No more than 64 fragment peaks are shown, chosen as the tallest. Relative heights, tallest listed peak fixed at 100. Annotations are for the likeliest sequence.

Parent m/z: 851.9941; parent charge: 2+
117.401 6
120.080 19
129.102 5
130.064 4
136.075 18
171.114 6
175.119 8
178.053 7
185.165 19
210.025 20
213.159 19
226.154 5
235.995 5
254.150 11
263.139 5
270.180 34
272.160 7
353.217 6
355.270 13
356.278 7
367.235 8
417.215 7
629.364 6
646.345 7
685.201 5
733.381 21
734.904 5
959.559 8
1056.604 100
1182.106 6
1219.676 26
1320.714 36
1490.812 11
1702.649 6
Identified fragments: 136.075 Imm-Y, 171.114 internal-LG, 175.119 y1, 185.165 a2, 213.159 b2, 254.150 internal-GLT-H2O, 270.180 b3, 272.160 internal-GLT, 629.364 b6-H2O, 646.345 y6, 733.381 y7, 959.559 y9, 1056.604 y10, 1219.676 y11, 1320.714 y12, 1490.812 y14
Leading candidate: VLGLTYPLISTAELGR - 99%
Source protein: ATP-dependent RNA helicase, putative (LtaPh_1710900, A0A640KDJ4)
Residues: 1555-1570
Measured neutral mass: 1701.974 Da
Residues the ladder does not order: V1-L2, T11-G15

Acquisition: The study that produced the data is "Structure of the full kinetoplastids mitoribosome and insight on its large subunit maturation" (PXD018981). The study covers Leishmania tarentolae and Trypanosoma cruzi cruzi. Cleavage enzyme: trypsin. Mass spectrometer Q Exactive, fragmentation HCD.